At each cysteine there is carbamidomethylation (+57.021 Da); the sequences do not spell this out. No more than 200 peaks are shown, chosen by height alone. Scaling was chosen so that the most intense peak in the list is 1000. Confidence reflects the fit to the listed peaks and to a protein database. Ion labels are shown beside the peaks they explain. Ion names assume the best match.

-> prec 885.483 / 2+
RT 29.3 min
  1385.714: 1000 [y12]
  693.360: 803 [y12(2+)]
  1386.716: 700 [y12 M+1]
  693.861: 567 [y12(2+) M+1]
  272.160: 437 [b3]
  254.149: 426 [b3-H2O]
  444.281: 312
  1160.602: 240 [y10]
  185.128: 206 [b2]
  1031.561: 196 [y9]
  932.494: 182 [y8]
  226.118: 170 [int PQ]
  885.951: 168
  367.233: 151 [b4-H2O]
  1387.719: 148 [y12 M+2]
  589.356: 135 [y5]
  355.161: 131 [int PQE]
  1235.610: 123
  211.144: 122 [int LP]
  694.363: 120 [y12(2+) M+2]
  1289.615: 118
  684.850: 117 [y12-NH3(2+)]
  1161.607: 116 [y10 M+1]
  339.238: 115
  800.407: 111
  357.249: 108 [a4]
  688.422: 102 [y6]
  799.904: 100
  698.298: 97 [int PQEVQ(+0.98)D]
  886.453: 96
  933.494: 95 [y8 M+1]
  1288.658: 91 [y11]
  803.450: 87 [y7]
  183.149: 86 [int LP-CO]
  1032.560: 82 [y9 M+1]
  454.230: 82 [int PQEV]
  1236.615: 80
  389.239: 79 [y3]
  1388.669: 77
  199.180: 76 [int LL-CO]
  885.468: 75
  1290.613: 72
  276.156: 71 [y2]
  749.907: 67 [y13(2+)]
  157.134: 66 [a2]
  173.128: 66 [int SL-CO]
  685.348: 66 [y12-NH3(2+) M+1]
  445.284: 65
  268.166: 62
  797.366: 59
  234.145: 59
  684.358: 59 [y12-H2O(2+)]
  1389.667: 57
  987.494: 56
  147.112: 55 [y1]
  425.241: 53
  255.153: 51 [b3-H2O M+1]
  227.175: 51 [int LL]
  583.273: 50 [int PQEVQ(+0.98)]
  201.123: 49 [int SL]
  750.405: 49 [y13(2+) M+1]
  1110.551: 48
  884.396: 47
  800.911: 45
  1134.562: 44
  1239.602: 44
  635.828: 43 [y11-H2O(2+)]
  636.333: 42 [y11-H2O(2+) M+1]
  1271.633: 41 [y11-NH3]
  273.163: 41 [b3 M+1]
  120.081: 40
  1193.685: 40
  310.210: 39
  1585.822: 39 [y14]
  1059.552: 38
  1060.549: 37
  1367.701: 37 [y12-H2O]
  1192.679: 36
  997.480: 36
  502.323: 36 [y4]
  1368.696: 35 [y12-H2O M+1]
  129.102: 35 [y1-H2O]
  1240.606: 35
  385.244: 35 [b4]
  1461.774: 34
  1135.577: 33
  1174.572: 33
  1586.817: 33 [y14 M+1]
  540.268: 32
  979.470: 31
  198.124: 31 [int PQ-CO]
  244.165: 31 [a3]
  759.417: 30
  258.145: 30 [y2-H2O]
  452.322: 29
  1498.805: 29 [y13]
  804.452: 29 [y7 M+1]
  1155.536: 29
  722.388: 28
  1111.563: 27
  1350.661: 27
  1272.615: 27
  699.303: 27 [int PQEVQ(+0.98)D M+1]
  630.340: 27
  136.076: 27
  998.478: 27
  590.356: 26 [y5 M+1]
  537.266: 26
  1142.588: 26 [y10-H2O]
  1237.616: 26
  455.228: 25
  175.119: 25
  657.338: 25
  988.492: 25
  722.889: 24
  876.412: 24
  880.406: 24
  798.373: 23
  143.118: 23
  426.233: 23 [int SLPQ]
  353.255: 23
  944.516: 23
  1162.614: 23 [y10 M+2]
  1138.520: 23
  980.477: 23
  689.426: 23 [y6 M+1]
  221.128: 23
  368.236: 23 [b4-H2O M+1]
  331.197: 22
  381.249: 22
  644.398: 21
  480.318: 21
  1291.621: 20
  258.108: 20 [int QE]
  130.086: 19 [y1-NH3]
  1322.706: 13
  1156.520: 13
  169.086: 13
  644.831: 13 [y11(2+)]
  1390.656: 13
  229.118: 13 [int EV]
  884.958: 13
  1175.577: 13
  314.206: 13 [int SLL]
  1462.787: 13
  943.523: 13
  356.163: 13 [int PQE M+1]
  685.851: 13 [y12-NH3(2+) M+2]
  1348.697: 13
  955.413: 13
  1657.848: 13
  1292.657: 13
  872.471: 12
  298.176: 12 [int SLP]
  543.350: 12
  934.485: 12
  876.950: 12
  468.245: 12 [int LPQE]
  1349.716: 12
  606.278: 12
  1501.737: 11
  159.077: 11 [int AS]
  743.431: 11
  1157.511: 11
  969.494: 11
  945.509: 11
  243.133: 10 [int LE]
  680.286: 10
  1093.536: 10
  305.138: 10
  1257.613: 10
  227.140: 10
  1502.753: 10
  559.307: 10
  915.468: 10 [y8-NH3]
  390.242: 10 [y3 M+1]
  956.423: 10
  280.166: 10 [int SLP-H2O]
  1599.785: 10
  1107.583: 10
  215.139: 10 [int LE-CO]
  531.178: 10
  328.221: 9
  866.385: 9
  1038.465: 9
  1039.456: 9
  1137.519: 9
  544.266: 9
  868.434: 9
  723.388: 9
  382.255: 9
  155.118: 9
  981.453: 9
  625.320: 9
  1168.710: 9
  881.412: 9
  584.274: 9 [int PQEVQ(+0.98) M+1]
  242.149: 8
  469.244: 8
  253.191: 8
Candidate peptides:
1. IASLPQEVQ(+0.98)DVSLLEK (confidence 99%)
Modifications: deamidation on Q9; Elemental formula: C78H132N18O28; Calculated monoisotopic mass: 1768.9458 Da; Backbone bonds with an ion: 14 of 15; Residues the ladder does not order: I1-A2

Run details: Sample: Homo sapiens. Recorded for this sample: run type: fraction series; strain: HEK293; material: cells; fraction: 06. Enzyme used for proteolysis: trypsin. Frag. method: HCD.